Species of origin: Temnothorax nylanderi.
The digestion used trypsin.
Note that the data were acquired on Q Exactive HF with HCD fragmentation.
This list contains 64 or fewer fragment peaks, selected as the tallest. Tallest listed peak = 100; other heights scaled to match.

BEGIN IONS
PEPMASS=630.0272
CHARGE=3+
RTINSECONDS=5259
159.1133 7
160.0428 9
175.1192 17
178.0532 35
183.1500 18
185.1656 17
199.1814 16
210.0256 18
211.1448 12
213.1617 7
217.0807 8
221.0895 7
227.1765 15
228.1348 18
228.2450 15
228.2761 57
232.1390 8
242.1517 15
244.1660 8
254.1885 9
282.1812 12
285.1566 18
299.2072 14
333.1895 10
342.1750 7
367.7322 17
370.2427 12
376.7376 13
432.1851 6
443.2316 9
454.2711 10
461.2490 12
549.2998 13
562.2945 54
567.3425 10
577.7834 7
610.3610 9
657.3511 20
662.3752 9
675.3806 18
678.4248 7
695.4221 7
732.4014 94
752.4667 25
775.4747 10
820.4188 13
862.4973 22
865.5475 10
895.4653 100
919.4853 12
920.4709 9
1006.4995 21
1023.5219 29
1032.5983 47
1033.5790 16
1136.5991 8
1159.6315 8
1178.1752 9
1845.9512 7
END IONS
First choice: [Carbamidomethyl]-IKPIATALQYGLTQTGR
Estimated confidence: about even, 60%
Other candidates: IK[Carbamidomethyl]PIATALQYGLTQTGR, less likely, 10%
Interpreted peaks (best match): 175.1192 = y1+, 183.1500 = internal PI-CO, 211.1448 = internal PI, 232.1390 = y2+, 242.1517 = internal LQ, 282.1812 = b2-NH3+, 299.2072 = b2+, 333.1895 = y3+, 367.7322 = b7-H2O++, 376.7376 = b7++, 443.2316 = y4-H2O+, 461.2490 = y4+, 562.2945 = y5+, 675.3806 = y6+, 732.4014 = y7+, 752.4667 = b7+, 865.5475 = b8+, 895.4653 = y8+, 1006.4995 = y9-NH3+, 1023.5219 = y9+, 1136.5991 = y10+